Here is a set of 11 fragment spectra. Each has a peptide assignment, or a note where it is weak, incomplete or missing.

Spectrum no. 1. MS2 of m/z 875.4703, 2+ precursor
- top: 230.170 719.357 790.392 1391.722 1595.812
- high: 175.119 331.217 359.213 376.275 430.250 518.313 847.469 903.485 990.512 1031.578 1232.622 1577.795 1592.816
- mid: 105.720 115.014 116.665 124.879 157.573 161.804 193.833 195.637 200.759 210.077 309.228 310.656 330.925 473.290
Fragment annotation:
mz,ion
175.12,y1
847.47,y8
1031.58,y10
1391.72,y13
359.21,b1
430.25,b2
719.36,b4
790.39,b5
903.49,b6
990.51,b7
1232.62,y11-NH3
331.22,a1
473.29,a3
230.17,tag ion
Best match: [TMT6plex]-EAAW[Dioxidation]AISNLTISGR (confidence 90%)

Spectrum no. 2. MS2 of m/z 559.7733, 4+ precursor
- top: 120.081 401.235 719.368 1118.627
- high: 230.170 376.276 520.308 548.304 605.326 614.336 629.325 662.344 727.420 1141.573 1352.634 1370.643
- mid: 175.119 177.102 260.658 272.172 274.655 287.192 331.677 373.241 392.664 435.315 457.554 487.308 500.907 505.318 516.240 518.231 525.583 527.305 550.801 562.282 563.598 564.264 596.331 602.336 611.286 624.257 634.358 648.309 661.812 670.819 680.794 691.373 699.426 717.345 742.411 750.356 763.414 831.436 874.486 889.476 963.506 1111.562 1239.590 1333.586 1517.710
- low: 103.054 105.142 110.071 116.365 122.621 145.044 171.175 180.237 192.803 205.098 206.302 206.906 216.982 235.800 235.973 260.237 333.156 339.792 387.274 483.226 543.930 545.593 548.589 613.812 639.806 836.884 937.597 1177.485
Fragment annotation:
mz,ion
175.12,y1
1517.71,y17
287.19,b1
401.24,b3
548.30,b4
605.33,b5
662.34,b6
719.37,b7
373.24,a3
520.31,a4
691.37,a7
120.08,Imm-F
230.17,tag ion
Best match: [TMT6plex]-GGGFGGGSSGFSGGSGFGSISGAR (confidence 55%)

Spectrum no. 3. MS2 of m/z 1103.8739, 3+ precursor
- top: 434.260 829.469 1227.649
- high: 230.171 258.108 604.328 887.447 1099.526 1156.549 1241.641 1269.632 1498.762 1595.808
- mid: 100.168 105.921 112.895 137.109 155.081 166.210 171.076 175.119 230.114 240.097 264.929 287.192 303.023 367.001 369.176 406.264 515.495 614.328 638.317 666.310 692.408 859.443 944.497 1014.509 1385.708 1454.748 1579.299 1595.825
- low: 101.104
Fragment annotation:
mz,ion
175.12,y1
692.41,y6
829.47,y7
944.50,y8
1227.65,y11
614.33,y11^2
1385.71,y13
1498.76,y14
1595.83,y15
287.19,b1
434.26,b2
604.33,b4
887.45,b7
1099.53,b9
1156.55,b10
1269.63,b11
406.26,a2
1241.64,a11
155.08,internal-GP
171.08,internal-P[Oxidation]G
240.10,internal-P[Oxidation]GS-H2O
258.11,internal-P[Oxidation]GS
369.18,internal-PP[Oxidation]GT
230.17,tag ion
Best match: [TMT6plex]-GFP[Oxidation]GP[Oxidation]P[Oxidation]GPDGLP[Oxidation]GSMGPP[Oxidation]GTPSVDHGFLVTR (confidence 60%) / [TMT6plex]-GFP[Oxidation]GP[Oxidation]P[Oxidation]GPDGLPGSM[Oxidation]GPP[Oxidation]GTPSVDHGFLVTR (confidence 10%)
The fragments leave the site open.

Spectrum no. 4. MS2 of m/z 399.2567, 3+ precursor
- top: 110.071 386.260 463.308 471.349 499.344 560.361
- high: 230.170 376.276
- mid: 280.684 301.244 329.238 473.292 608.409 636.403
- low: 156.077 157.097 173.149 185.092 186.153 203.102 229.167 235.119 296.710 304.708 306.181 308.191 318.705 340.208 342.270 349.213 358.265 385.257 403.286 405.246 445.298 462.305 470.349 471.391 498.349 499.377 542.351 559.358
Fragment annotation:
mz,ion
376.28,y1
463.31,y2
560.36,y3
280.68,y3^2
349.21,y4^2
329.24,b1
386.26,b2
499.34,b3
636.40,b4
318.71,b4^2
445.30,y2-H2O
542.35,y3-H2O
340.21,y4-H2O^2
301.24,a1
358.27,a2
471.35,a3
608.41,a4
157.10,internal-PS-CO
185.09,internal-PS
235.12,internal-HP
110.07,Imm-H
230.17,tag ion
Best match: [TMT6plex]-VGIHPSK[TMT6plex] (confidence 99%)
Species: Canis lupus

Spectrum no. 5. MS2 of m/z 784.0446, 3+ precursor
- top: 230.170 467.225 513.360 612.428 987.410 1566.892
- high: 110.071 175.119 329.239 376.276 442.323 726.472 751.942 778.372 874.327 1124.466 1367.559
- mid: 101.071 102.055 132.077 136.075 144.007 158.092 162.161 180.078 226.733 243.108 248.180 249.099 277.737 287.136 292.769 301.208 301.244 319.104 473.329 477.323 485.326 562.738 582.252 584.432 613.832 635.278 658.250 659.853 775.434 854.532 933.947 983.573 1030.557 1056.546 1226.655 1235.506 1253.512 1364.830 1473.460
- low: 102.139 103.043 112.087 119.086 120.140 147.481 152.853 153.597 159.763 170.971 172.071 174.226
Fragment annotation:
mz,ion
175.12,y1
467.23,y3
582.25,y4
874.33,y6
987.41,y7
1124.47,y8
562.74,y8^2
1253.51,y9
1367.56,y10
329.24,b1
442.32,b2
513.36,b3
612.43,b4
726.47,b5
854.53,b6
983.57,b7
1226.66,b9
158.09,y1-NH3
287.14,y2-NH3
1235.51,y9-H2O
933.95,b14-NH3^2
301.24,a1
584.43,a4
778.37,precursor-NH3^3
243.11,internal-NQ
101.07,Imm-Q
102.06,Imm-E
110.07,Imm-H
112.09,Imm-R-NH3
136.08,Imm-Y
230.17,tag ion
Best match: [TMT6plex]-VLAVNQENEHLM[Dioxidation]EDYER (confidence 85%)
Species: Canis lupus

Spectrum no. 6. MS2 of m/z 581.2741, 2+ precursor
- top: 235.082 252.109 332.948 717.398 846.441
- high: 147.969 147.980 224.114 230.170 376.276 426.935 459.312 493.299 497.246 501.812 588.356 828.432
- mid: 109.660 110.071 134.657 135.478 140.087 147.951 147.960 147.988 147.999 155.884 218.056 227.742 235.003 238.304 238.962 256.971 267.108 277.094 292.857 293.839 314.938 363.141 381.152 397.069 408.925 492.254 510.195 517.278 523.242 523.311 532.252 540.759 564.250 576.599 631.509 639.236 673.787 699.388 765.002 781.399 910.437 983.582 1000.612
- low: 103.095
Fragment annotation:
mz,ion
376.28,y1
523.31,y2
781.40,y4
910.44,y5
252.11,b2
381.15,b3
510.20,b4
639.24,b5
459.31,y2-CH4SO
588.36,y3-CH4SO
717.40,y4-CH4SO
846.44,y5-CH4SO
235.08,b2-NH3
363.14,b3-H2O
224.11,a2
110.07,Imm-H
230.17,tag ion
Best match: NHEEEM[Oxidation]K[TMT6plex] (confidence 98%)

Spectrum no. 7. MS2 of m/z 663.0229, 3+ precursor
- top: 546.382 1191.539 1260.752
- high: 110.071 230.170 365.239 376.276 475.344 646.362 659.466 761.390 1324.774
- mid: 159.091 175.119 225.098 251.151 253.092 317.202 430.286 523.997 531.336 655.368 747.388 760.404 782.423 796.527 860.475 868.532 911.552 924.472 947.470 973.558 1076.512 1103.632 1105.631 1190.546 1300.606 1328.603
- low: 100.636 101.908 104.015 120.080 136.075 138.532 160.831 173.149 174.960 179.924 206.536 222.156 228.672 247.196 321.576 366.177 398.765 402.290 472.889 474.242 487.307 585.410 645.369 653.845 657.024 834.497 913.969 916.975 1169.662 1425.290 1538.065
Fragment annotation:
mz,ion
376.28,y1
475.34,y2
546.38,y3
659.47,y4
796.53,y5
398.77,y5^2
911.55,y6
317.20,b1
430.29,b2
531.34,b3
646.36,b4
761.39,b5
947.47,b6
1076.51,b7
1191.54,b8
1328.60,b9
402.29,a2
1300.61,a9
657.02,precursor-H2O^3
225.10,internal-DH-CO
251.15,internal-HL
253.09,internal-DH
366.18,internal-DHL
110.07,Imm-H
159.09,Imm-W
230.17,tag ion
Best match: [TMT6plex]-SLTN[Deamidated]DWEDHLAVK[TMT6plex] (confidence 99%)

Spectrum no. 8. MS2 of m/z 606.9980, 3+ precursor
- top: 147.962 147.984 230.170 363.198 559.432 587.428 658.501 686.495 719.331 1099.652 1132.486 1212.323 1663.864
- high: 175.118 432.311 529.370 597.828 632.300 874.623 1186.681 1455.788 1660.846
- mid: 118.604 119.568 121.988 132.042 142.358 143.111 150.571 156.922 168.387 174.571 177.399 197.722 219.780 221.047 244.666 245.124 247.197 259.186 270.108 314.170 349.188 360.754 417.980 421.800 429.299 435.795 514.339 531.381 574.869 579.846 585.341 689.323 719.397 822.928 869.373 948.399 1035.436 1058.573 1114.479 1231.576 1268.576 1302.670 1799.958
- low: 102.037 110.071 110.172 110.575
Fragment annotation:
mz,ion
175.12,y1
363.20,y3
632.30,y6
719.33,y7
948.40,y10
1035.44,y11
1132.49,y12
587.43,b1
686.50,b2
435.80,b4^2
1099.65,b7
1186.68,b8
1455.79,b11
245.12,y2-NH3
1114.48,y12-H2O
719.40,b11-H2O^2
559.43,a1
658.50,a2
270.11,internal-PGD
230.17,tag ion
Best match: [TMT6plex]-K[TMT6plex]VPSGGDSPGDTSR with an M+1 precursor (confidence 99%)

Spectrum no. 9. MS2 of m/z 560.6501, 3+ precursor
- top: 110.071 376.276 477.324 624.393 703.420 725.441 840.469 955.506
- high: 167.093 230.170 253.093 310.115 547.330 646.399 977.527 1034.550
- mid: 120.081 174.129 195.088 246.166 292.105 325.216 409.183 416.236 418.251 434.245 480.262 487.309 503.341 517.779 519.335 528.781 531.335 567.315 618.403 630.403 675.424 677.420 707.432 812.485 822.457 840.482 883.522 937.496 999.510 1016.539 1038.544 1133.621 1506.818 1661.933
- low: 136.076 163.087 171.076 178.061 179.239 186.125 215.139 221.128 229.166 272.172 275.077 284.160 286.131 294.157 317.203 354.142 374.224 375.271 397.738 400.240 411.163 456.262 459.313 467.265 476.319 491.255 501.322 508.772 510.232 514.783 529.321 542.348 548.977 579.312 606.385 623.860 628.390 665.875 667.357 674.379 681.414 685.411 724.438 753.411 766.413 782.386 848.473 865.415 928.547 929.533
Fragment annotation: none
Best match: unknown

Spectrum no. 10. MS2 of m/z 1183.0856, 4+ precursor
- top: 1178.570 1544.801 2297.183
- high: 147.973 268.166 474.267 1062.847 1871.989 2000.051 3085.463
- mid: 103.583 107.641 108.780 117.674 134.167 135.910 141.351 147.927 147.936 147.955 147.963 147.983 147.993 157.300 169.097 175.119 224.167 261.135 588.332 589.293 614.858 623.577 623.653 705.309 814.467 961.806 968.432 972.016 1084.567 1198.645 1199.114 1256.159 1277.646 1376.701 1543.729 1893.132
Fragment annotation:
mz,ion
175.12,y1
474.27,y4
589.29,y5
968.43,y8
1178.57,y10
1277.65,y11
1376.70,y12
1544.80,y14
588.33,b3
614.86,b7^2
814.47,b11^2
1871.99,b13
972.02,b14^2
2000.05,b15
1084.57,b17^2
2297.18,b18
961.81,b23^3
3085.46,b25
169.10,internal-PA
268.17,internal-VPA
705.31,internal-PLSEYD
Best match: [TMT6plex]-RSDGK[TMT6plex]PEQTAVEDAGPAEVNEEDSDVPAVVPLSEYDAVER with an M+1 precursor (confidence 80%) / [TMT6plex]-RSDGK[TMT6plex]PEQTAVEDAGPAEVN[Deamidated]EEDSDVPAVVPLSEYDAVER (confidence 10%)
A deamidated peptide is hard to tell from a heavier isotope of the unmodified one.

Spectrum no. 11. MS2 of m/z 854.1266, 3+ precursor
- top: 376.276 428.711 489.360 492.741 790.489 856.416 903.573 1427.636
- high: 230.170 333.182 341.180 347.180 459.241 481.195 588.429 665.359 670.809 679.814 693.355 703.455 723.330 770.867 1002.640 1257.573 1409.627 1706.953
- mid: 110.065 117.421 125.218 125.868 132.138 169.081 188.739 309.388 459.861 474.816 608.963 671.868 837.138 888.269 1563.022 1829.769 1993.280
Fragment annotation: none
Best match: unidentified

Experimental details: The analysed material came from Canis lupus familiaris. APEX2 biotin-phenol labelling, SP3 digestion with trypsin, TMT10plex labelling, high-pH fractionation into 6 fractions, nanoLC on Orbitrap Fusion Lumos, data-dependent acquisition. For digestion, trypsin was used. The data come from Orbitrap Fusion Lumos.